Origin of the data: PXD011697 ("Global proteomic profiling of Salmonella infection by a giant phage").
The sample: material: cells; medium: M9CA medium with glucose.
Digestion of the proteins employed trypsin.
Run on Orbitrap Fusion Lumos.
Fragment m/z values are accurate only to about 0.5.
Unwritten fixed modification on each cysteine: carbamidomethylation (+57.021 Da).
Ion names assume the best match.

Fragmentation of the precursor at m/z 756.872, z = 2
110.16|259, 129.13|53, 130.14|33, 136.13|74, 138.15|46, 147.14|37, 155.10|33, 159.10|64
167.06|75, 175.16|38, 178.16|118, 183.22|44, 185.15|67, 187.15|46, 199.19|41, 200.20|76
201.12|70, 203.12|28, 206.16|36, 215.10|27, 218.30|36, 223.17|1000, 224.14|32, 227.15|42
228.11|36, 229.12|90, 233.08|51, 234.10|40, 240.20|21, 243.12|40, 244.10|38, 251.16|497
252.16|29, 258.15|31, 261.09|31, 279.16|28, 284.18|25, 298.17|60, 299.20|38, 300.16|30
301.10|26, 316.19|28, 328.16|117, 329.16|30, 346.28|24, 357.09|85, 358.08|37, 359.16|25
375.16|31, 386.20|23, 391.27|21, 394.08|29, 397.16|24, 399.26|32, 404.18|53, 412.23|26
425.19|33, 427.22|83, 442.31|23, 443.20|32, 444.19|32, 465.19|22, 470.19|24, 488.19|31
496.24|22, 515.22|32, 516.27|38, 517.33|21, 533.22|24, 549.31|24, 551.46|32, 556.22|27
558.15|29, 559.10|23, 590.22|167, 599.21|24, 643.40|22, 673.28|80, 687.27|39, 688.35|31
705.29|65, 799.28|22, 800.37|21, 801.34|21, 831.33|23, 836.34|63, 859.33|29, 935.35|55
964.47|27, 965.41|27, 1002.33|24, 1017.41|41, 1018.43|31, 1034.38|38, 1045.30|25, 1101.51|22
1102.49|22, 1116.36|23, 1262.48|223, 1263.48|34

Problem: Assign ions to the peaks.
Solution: 147.14 = y_1 | 404.18 = y_4 | 590.22 = y_5 | 705.29 = y_6 | 836.34 = y_7 | 935.35 = y_8 | 1034.38 = y_9 | 1262.48 = y_11 | 251.16 = b_2 | 386.20 = y_4-H2O | 687.27 = y_6-H2O | 1017.41 = y_9-NH3 | 233.08 = b_2-H2O | 223.17 = a_2 | 159.10 = imm(W) | 1018.43 = y_9-NH3 iso1 | 1263.48 = y_11 iso1

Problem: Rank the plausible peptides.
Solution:
1. HIPMVVMDWGEAK | high, 99%

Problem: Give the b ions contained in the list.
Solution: b2.

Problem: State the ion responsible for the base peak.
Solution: Ion: a_2. m/z: 223.17. Corresponds to the first 2 residues (HI), charge 1+, minus CO.

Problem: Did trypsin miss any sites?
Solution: Zero missed sites.

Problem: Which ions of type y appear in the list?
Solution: y1, y4, y5, y6, y7, y8, y9 and y11.